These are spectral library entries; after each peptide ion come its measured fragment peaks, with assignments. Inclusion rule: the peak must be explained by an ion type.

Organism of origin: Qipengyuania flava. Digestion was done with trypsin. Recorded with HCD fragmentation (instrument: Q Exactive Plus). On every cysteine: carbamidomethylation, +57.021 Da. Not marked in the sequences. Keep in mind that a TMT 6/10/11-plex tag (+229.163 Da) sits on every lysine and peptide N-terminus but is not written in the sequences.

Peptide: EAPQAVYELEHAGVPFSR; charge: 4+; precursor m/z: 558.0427
110.073 331 immonium H
120.083 624 immonium F
136.078 477 immonium Y
175.121 204 y1
230.169 930 intact tag
359.216 261 b1
430.248 999 b2
506.268 351 y4
655.357 273 b4
662.359 313 y6
702.850 146 y12^2
726.393 225 b5
733.394 392 y7
870.452 244 y8
Chance of being right: 0.99

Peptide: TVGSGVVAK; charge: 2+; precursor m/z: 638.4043
230.170 999 intact tag
303.223 88 a1
331.217 381 b1
376.275 374 y1
402.293 72 a2
430.286 211 b2
447.312 225 y2
487.308 112 b3
546.381 205 y3
574.342 100 b4
629.400 202 parent-H2O^2
629.889 66 parent-NH3^2
631.363 120 b5
730.429 254 b6
789.502 78 y6
829.492 164 b7
846.528 264 y7
900.538 89 b8
945.595 141 y8
Chance of being right: 0.99

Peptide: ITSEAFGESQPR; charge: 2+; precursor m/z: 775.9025
101.071 53 immonium Q
112.087 55 immonium R-NH3
120.081 111 immonium F
158.092 71 y1-NH3
175.119 177 y1
187.070 65 int GE
216.098 31 int SQ
230.170 999 intact tag
255.144 342 y2-NH3
272.171 183 y2
315.258 279 a1
343.253 335 b1
400.229 27 y3
444.301 129 b2
487.261 297 y4
531.334 61 b3
632.383 28 a4
660.375 207 b4
673.323 66 y6
731.412 260 b5
766.900 148 parent-H2O^2
820.394 79 y7
878.481 125 b6
891.430 152 y8
935.501 89 b7
1020.470 56 y9
1064.541 129 b8
1107.507 147 y10
1151.577 82 b9
1208.553 425 y11
Chance of being right: 0.99

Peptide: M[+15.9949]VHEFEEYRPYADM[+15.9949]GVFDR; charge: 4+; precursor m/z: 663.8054
102.055 196 immonium E
110.071 999 immonium H
120.081 485 immonium F
136.076 178 immonium Y
158.093 74 y1-NH3
175.119 661 y1
230.170 347 intact tag
307.169 328 b3^2
371.690 268 b4^2
377.205 156 b1
412.275 349 b2-CH4SO
437.214 131 y3
448.280 84 a2
476.274 215 b2
549.336 176 b3-CH4SO
593.302 192 y5
613.332 129 b3
647.803 138 parent-CH4SO^4
648.057 230 parent-CH4SO^4 iso1
648.302 150 parent-CH4SO^4 iso2
676.340 280 y6-CH4SO
850.387 195 y14-CH4SO^2
882.386 97 y14^2
923.918 271 y15-CH4SO^2
955.920 110 y15^2
956.935 79 b13^2
1122.526 118 y10-CH4SO
Chance of being right: 0.99

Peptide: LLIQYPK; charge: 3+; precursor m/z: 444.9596
101.071 200 immonium Q
136.075 791 immonium Y
230.170 369 intact tag
237.167 298 y2^2
315.259 93 a1
343.253 359 b1
359.247 19 y1-NH3
376.275 434 y1
428.343 59 a2
456.337 801 b2
473.327 999 y2
541.427 52 a3
569.421 524 b3
636.390 77 y3
669.485 62 a4
697.479 362 b4
Chance of being right: 0.99